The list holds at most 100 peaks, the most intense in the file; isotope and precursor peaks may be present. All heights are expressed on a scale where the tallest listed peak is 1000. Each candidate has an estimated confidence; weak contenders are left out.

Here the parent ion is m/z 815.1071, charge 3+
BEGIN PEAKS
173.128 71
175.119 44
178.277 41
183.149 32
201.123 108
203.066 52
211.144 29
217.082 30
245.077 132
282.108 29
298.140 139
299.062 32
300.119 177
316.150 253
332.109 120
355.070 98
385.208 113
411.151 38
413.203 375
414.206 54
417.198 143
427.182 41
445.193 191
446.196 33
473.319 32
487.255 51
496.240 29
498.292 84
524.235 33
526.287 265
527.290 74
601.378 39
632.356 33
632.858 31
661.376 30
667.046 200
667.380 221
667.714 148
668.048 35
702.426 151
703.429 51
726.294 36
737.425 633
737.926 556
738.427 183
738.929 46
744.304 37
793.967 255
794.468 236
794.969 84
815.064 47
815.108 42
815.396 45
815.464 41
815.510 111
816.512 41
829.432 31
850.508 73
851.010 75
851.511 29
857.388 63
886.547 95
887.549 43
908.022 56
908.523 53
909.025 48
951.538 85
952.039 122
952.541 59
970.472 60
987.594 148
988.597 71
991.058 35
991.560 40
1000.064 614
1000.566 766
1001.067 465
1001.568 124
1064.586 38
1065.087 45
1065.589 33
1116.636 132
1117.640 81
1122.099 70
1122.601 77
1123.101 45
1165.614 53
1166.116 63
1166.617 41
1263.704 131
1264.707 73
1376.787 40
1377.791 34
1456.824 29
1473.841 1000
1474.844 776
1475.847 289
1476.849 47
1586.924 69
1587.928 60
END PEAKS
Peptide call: LSDEPSDIIPLFETAITQVAKR
Estimated probability: 0.99
Mass error: -0.5 ppm
Bond coverage: 18 of 21
From protein: Minichromosome maintenance protein 5 (MCM5, P29496)
Location: 79-100
Taxon: Saccharomyces cerevisiae
Annotation:
175.119 → y1
473.319 → y4
601.378 → y5
702.426 → y6
886.547 → y8
987.594 → y9
1116.636 → y10
1263.704 → y11
632.356 → y11²⁺
1376.787 → y12
1473.841 → y13
737.425 → y13²⁺
1586.924 → y14
793.967 → y14²⁺
850.508 → y15²⁺
908.022 → y16²⁺
951.538 → y17²⁺
1000.064 → y18²⁺
1064.586 → y19²⁺
1122.099 → y20²⁺
1165.614 → y21²⁺
201.123 → b2
316.150 → b3
445.193 → b4
744.304 → b7
857.388 → b8
970.472 → b9
1456.824 → y13-NH3
991.058 → y18-H2O²⁺
298.140 → b3-H2O
427.182 → b4-H2O
524.235 → b5-H2O
726.294 → b7-H2O
173.128 → a2
417.198 → a4
815.108 → p³⁺
183.149 → int IP-CO
203.066 → int SD
211.144 → int IP
217.082 → int DE-CO
245.077 → int DE
282.108 → int PSD-H2O
300.119 → int PSD
332.109 → int SDE
413.203 → int PSDI
487.255 → int PLFE
526.287 → int PSDII
414.206 → int PSDI isotope
446.196 → b4 isotope
527.290 → int PSDII isotope
632.858 → y11²⁺ isotope
703.429 → y6 isotope
737.926 → y13²⁺ isotope
738.427 → y13²⁺ 2nd isotope
738.929 → y13²⁺ 3rd isotope
794.468 → y14²⁺ isotope
794.969 → y14²⁺ 2nd isotope
851.010 → y15²⁺ isotope
851.511 → y15²⁺ 2nd isotope
887.549 → y8 isotope
908.523 → y16²⁺ isotope
909.025 → y16²⁺ 2nd isotope
952.039 → y17²⁺ isotope
952.541 → y17²⁺ 2nd isotope
988.597 → y9 isotope
991.560 → y18-H2O²⁺ isotope
1000.566 → y18²⁺ isotope
1001.067 → y18²⁺ 2nd isotope
1001.568 → y18²⁺ 3rd isotope
1065.087 → y19²⁺ isotope
1065.589 → y19²⁺ 2nd isotope
1117.640 → y10 isotope
1122.601 → y20²⁺ isotope
1123.101 → y20²⁺ 2nd isotope
1166.116 → y21²⁺ isotope
1166.617 → y21²⁺ 2nd isotope
1264.707 → y11 isotope
1377.791 → y12 isotope
1474.844 → y13 isotope
1475.847 → y13 2nd isotope
1476.849 → y13 3rd isotope
1587.928 → y14 isotope

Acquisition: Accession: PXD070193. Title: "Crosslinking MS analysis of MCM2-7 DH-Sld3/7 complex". Organism(s): Saccharomyces cerevisiae. Conditions of this sample: run type: fraction series; material: purified MCM2-7 double hexamer-Sld3/Sld7 protein complex; treatment: BS3 crosslinking; dose: 5 mM BS3; extract: tryptic peptides, size exclusion enriched crosslinked peptides; fraction: SEC fraction 8. The peptides result from digestion with trypsin. The measurements were made on Orbitrap Fusion Lumos.